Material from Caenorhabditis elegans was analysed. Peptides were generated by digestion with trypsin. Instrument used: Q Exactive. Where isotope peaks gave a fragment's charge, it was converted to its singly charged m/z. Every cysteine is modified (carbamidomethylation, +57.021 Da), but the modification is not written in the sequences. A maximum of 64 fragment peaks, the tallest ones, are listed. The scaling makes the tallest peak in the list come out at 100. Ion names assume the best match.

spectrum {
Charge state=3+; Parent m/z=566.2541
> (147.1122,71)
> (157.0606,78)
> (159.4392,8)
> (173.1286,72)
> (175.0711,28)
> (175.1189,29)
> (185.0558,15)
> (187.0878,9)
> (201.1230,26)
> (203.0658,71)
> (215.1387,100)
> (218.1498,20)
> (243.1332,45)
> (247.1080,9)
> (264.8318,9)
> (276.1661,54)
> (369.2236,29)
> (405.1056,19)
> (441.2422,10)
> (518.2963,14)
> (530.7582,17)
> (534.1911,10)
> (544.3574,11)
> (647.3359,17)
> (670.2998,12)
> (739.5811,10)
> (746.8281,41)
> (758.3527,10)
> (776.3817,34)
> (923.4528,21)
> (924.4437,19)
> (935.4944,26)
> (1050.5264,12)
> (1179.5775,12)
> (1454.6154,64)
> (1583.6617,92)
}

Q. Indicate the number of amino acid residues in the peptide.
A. Peptide length = 14 residues.

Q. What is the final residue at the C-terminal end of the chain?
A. Lysine, K.

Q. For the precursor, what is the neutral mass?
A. Neutral mass = 3 × (m/z − 1.00728) = 1695.740 Da.

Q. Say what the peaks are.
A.
y1 +K	147.1122
y2 +A	218.1498
y5 +RVA	544.3574
y8 +FED	935.4944
y9 +D	1050.5264
y10 +E	1179.5775
y11 2+ +C	670.2998
y12 +D	1454.6154
y13 +E	1583.6617
b2 +IE	243.1332
y2-NH3	201.1230
a2	215.1387
EDC internal	405.1056

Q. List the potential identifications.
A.
- IEDCEDFEDRVAAK [0.99]

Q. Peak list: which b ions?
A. b2.

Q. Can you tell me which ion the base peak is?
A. The identity of the m/z 215.1387 peak is a2: the first 2 residues (IE), charge 1+, minus CO.

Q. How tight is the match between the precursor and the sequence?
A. m/z (calc) = 566.2543; error = -0.3 ppm.

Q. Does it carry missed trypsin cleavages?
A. 1 skipped, after R10.